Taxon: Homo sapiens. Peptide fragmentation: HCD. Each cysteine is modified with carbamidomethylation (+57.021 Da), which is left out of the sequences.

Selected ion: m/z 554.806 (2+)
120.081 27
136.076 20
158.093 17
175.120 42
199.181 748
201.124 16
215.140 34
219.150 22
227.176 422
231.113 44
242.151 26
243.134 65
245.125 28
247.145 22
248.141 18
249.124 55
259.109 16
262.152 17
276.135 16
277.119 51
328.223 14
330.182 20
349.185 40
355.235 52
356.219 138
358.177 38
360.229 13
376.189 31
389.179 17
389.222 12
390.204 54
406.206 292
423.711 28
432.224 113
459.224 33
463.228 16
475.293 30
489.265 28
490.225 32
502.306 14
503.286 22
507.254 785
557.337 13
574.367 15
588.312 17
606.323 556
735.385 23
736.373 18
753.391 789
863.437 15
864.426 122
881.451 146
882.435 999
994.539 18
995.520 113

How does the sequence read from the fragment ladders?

Precursor at m/z 554.806 and 2+, hence neutral mass 1107.597 Da.

Beginning at water plus a proton (19.018), read the y ions from the C-terminus:
y1 175.120: +156.102 = R
y2 262.152: +87.032 = S
y3 349.185: +87.033 = S
y4 406.206: +57.021 = G
y5 507.254: +101.048 = T
y6 606.323: +99.069 = V
y7 753.391: +147.068 = F
y8 882.435: +129.044 = tentatively E
y9 995.520: +113.085 = L/I
Last y -> MH+ (whole peptide): 113.08 = L/I

b ions, from the N-terminus, starting at a proton (1.007):
b2 227.176: +226.169 = tentatively L/I + L/I
b3 356.219: +129.043 = tentatively E
b4 503.286: +147.067 = F

That gives LL<gap 129.043>FVTGSSR; these steps do not settle the rest. Leu and Ile weigh the same, so both are written L.

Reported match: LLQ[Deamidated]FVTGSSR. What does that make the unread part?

Gap 129.043 -> Q[Deamidated] (129.043)
Peptide mass: 1107.592 Da (calculated).

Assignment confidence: confident, 98%
Matched peaks: 175.120 -> y1; 262.152 -> y2; 349.185 -> y3; 406.206 -> y4; 507.254 -> y5; 606.323 -> y6; 753.391 -> y7; 882.435 -> y8; 995.520 -> y9; 227.176 -> b2; 356.219 -> b3; 503.286 -> b4; 158.093 -> y1-NH3; 245.125 -> y2-NH3; 389.179 -> y4-NH3; 490.225 -> y5-NH3; 588.312 -> y6-H2O; 735.385 -> y7-H2O; 736.373 -> y7-NH3; 864.426 -> y8-H2O; 199.181 -> a2; 328.223 -> a3; 475.293 -> a4; 201.124 -> int(VT); 215.140 -> int(LQ[Deamidated]-CO); 219.150 -> int(FV-CO); 243.134 -> int(LQ[Deamidated]); 247.145 -> int(FV); 249.124 -> int(Q[Deamidated]F-CO); 277.119 -> int(Q[Deamidated]F); 376.189 -> int(Q[Deamidated]FV); 390.204 -> int(LQ[Deamidated]F); 120.081 -> F immonium